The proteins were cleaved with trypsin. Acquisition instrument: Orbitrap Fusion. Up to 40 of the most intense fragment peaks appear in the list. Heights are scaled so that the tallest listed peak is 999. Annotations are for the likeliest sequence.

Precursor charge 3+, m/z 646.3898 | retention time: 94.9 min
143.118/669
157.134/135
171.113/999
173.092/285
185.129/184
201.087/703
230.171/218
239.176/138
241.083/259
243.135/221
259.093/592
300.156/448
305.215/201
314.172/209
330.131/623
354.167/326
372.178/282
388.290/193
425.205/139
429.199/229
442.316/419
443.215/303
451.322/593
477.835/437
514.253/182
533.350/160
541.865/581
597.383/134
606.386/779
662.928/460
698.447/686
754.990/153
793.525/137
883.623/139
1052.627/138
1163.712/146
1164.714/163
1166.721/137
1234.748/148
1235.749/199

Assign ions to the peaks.
y1 = 451.32 | y2 = 883.62 | y2++ = 442.32 | y3++ = 477.84 | y4++ = 541.87 | y5++ = 606.39 | y6++ = 662.93 | y7++ = 698.45 | y8++ = 754.99 | b2 = 171.11 | b3 = 300.16 | b4 = 429.20 | y4-NH3++ = 533.35 | y5-H2O++ = 597.38 | a2 = 143.12 | internal-LA-CO = 157.13 | internal-AE-CO = 173.09 | internal-LA = 185.13 | internal-AE = 201.09 | internal-EE-H2O = 241.08 | internal-EL = 243.14 | internal-EE = 259.09 | internal-ELA = 314.17 | internal-AEE = 330.13 | internal-EEL-H2O = 354.17 | internal-EEL = 372.18 | internal-AEEL = 443.22 | tag ion = 305.22

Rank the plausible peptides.
VAEELALEQAK[TMTpro]K[TMTpro]
P(correct): 99%

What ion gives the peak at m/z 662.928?
The ion observed at m/z 662.928 is y6++. It represents the last 6 residues (LEQAKK), charge 2+.

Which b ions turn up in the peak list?
b2, b3 and b4.

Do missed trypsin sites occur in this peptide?
n = 1; after K11.